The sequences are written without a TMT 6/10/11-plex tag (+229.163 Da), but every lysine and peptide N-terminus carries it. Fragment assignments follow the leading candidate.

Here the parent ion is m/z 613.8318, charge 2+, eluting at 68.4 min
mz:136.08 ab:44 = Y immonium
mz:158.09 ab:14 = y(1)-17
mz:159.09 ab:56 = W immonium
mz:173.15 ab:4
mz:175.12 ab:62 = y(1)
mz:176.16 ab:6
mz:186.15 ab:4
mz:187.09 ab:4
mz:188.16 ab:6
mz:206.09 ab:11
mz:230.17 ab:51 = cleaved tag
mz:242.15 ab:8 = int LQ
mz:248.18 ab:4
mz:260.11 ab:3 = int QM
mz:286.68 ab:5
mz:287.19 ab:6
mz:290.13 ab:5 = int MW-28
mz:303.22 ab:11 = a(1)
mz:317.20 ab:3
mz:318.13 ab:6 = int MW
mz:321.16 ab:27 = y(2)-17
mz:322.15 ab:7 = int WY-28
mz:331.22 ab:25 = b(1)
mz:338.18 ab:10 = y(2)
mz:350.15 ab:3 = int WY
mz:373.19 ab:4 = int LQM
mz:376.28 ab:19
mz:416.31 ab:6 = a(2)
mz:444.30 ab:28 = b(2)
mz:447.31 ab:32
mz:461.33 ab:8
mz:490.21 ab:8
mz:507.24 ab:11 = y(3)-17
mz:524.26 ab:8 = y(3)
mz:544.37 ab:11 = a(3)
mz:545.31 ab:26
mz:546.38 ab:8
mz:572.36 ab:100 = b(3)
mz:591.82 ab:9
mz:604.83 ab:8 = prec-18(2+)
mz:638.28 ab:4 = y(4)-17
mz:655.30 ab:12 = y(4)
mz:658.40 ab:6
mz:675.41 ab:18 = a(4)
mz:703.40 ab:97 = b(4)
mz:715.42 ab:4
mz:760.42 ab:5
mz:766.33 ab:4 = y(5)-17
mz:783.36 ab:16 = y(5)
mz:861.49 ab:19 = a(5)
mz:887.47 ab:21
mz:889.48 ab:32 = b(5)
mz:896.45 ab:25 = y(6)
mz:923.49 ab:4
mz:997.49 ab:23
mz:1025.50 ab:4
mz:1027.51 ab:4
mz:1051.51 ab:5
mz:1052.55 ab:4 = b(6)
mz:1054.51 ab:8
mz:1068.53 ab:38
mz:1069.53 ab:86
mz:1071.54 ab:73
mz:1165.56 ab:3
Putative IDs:
1. TLQMWYR: 99%
Calculated monoisotopic mass: 1225.6481 Da; Share of listed intensity explained: 62%; Backbone bonds with an ion: 6 of 6; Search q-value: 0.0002; Residues whose order the peaks leave open: none

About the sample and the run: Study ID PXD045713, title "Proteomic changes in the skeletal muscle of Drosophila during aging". Species: Drosophila melanogaster. Sample details: run type: fraction series; strain: w1118; material: thorax (skeletal muscle), male; mixed conditions: age 1 week and 8 weeks; fraction: 12. Digest: trypsin. The instrument in this experiment was Orbitrap Fusion; ions were fragmented by HCD.